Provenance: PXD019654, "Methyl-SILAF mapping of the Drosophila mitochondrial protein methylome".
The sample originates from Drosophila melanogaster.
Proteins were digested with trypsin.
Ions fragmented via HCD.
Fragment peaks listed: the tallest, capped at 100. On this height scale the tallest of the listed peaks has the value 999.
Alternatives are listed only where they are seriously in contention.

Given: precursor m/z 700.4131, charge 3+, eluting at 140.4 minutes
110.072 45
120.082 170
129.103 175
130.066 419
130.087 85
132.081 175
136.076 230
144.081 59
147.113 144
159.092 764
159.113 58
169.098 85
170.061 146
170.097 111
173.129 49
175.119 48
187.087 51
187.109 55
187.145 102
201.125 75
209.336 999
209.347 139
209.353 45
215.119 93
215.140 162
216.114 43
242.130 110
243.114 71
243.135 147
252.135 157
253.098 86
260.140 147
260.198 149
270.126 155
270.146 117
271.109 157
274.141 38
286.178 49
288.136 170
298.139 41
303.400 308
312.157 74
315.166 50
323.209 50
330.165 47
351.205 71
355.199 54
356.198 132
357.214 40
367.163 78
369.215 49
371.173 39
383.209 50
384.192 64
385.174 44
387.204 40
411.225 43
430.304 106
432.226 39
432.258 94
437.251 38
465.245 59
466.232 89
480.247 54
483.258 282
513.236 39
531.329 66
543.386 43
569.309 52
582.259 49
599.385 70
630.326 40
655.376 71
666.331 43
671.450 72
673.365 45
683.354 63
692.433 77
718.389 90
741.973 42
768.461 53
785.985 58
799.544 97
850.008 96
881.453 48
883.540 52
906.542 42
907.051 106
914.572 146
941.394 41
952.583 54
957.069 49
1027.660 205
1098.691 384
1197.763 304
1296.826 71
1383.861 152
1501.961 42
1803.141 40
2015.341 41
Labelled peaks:
147.11  y1 +K
260.20  y2 +L
187.15  y3(2+) +L
430.30  y4 +G
543.39  y5 +L
671.45  y6 +Q
799.54  y7 +K
914.57  y8 +D
1027.66  y9 +L
1098.69  y10 +A
1197.76  y11 +V
599.39  y11(2+)
1296.83  y12 +V
1383.86  y13 +S
692.43  y13(2+)
741.97  y14(2+) +V
850.01  y16(2+) +ES
906.54  y17(2+) +L
957.07  y18(2+) +T
288.14  b2 +WT
129.10  y1-18
130.09  y1-17
270.13  b2-18
383.21  b3-18
260.14  a2
274.14  int. SVS
286.18  int. VSV
312.16  int. LES-18
330.17  int. LES
357.21  int. LDK
159.09  imm(W)
Putative peptide: WTLESVSVVALDKQLGLLK (prob. 0.99)
Modifications: none | Theoretical neutral mass: 2098.2038 Da | Matched intensity: 37% | Backbone bonds with an ion: 17 of 18 | From protein: Probable cytochrome P450 12a4, mitochondrial (Cyp12a4, Q9VE00) | Measured neutral mass: 2098.217 Da | Order taken from the database: E4-S5